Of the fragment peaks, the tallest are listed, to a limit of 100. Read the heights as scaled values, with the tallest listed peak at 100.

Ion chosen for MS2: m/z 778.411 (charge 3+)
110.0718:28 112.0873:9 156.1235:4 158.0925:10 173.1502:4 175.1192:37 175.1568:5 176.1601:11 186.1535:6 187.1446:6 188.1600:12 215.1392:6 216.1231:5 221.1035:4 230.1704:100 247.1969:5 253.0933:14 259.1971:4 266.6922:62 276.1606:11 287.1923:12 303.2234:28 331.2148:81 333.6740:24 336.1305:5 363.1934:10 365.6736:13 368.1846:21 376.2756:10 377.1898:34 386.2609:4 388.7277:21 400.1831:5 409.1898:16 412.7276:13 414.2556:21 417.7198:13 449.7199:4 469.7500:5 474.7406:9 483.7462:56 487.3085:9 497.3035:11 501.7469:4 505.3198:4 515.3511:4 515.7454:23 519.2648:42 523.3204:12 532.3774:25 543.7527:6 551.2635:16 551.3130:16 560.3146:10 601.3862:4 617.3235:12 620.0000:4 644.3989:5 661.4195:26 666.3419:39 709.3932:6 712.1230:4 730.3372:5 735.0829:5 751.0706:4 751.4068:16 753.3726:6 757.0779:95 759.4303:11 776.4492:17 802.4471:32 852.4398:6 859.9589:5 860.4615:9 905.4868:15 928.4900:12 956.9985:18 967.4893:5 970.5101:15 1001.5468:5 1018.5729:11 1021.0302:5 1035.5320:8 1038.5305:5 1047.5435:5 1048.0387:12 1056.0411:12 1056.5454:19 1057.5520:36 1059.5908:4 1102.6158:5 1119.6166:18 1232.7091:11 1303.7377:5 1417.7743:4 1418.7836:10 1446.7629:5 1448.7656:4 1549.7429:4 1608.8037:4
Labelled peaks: 175.1192 y1 | 532.3774 y2 | 266.6922 y2^2+ | 661.4195 y3 | 776.4492 y4 | 388.7277 y4^2+ | 905.4868 y5 | 1018.5729 y6 | 1119.6166 y7 | 560.3146 y7^2+ | 1232.7091 y8 | 1303.7377 y9 | 1417.7743 y10 | 709.3932 y10^2+ | 802.4471 y12^2+ | 859.9589 y13^2+ | 928.4900 y14^2+ | 331.2148 b1 | 730.3372 b4 | 365.6736 b4^2+ | 409.1898 b5^2+ | 515.7454 b7^2+ | 551.2635 b8^2+ | 158.0925 y1-17 | 515.3511 y2-17 | 644.3989 y3-17 | 1001.5468 y6-17 | 551.3130 y7-18^2+ | 414.2556 b2-64 | 666.3419 b4-64 | 753.3726 b5-64 | 400.1831 b5-18^2+ | 852.4398 b6-64 | 449.7199 b6-18^2+ | 1608.8037 b13-64 | 303.2234 a1 | 757.0779 parent-64^3+ | 110.0718 Imm-H | 112.0873 Imm-R-17 | 230.1704 whole tag | 860.4615 y13^2+ 13C
Candidates:
  [+229.1629]-TM[+15.9949]HDSVNALTLEDEK[+229.1629]R [99%]
Formula: C92[13C]8H167N25[15N]2O34S
Explained intensity: 58%
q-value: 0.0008
From protein: VPS35 endosomal protein-sorting factor-like (Vps35l, Q8BWQ6)
Species: Mus musculus
Neutral mass: 2332.211 Da

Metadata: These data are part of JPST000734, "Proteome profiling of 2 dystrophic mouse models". Sample species: Mus musculus. Conditions of this sample: strain: C57BL/6 background; material: tibialis anterior muscle; health: mixed: healthy and Duchenne muscular dystrophy models; time: 16 weeks of age; multiplexed genotypes: wild type, mdx, mdx52 (3 mice each); fraction: IEF fraction 70. Cleavage enzyme: trypsin. Fragmentation was carried out by HCD, with Q Exactive as the instrument.